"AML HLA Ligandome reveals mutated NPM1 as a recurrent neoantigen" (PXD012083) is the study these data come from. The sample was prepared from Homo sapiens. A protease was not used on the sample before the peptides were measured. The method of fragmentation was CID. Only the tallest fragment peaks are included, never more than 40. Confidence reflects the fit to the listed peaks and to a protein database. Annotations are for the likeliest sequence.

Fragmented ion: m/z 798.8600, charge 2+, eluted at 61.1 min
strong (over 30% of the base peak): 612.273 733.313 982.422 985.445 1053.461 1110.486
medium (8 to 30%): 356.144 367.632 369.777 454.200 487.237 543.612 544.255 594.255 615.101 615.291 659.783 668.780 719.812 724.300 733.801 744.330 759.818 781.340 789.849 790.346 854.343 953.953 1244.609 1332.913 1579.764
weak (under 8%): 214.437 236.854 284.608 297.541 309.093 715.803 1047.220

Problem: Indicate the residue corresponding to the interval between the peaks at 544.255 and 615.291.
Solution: Measured gap 71.036 versus residue mass 71.037: a match to alanine (A).

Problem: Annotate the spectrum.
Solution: 487.237 [y4], 544.255 [y5 +G], 615.291 [y6 +A], 744.330 [y7 +E], 985.445 [y10 +PGS], 719.812 [y15^2+], 454.200 [b5], 612.273 [b7 +GT], 982.422 [b11], 1053.461 [b12 +A], 1110.486 [b13 +G], 668.780 [b15^2+ +PE], 733.313 [b16^2+ +E], 594.255 [b7-H2O], 659.783 [b15-H2O^2+], 724.300 [b16-H2O^2+], 789.849 [p-H2O^2+], 790.346 [p-NH3^2+], 356.144 [int PEE]

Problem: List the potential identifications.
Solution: SASAHGTPGSEAGPEEL (confidence 99%)

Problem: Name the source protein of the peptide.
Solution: Membrane-spanning 4-domains subfamily A member 3 (MS4A3, Q96HJ5), residues 13 to 29.

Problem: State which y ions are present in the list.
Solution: y4, y5, y6, y7, y10 and y15.